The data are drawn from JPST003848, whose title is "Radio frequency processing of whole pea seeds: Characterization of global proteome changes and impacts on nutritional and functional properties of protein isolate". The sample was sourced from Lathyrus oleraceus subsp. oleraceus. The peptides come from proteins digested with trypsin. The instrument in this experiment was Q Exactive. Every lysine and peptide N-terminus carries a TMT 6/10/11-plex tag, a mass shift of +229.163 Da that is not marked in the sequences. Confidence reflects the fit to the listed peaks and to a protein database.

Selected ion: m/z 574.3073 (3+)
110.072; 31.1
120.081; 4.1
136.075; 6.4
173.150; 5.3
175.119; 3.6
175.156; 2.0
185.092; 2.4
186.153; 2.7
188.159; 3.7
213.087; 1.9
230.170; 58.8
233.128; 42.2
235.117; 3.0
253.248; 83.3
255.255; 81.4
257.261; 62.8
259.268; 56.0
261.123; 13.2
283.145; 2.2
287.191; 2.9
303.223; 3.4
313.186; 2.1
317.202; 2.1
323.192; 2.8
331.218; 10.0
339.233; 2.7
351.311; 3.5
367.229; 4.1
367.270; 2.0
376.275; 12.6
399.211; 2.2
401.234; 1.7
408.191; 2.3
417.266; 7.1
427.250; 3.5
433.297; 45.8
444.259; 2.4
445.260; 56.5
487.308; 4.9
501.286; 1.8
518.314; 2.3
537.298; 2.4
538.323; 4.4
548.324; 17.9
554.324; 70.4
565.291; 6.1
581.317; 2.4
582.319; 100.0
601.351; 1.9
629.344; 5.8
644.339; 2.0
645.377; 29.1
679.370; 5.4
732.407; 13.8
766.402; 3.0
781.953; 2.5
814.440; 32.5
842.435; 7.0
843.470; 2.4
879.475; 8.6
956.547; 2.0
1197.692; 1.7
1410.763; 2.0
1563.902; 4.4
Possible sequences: {"TNHPYFSPDGK": "almost certain"}
Modified residues: only the fixed ones
Elemental formula: C73[13C]8H119N17[15N]2O22
Monoisotopic mass: 1719.8986 Da
Precursor error: +0.8 ppm
Explained intensity: 61%
Bond coverage: 10 of 10
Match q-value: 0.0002
Source protein: DPP6 N-terminal domain-like protein (KIW84_052592, A0A9D4WS58)
Protein positions: 592-602
Organism: Pisum sativum
Stretches of unproven order: none
Assigned peaks: 110.072 = immonium H | 120.081 = immonium F | 136.075 = immonium Y | 185.092 = internal-SP | 213.087 = internal-PD | 230.170 = whole tag | 233.128 = internal-PY-CO | 235.117 = internal-HP | 261.123 = internal-PY | 303.223 = a1 | 323.192 = y4^2 | 331.218 = b1 | 376.275 = y1 | 408.191 = internal-PYF | 417.266 = a2 | 427.250 = b2-H2O | 433.297 = y2 | 445.260 = b2 | 548.324 = y3 | 554.324 = a3 | 565.291 = b3-NH3 | 582.319 = b3 | 645.377 = y4 | 679.370 = b4 | 732.407 = y5 | 814.440 = a5 | 842.435 = b5 | 879.475 = y6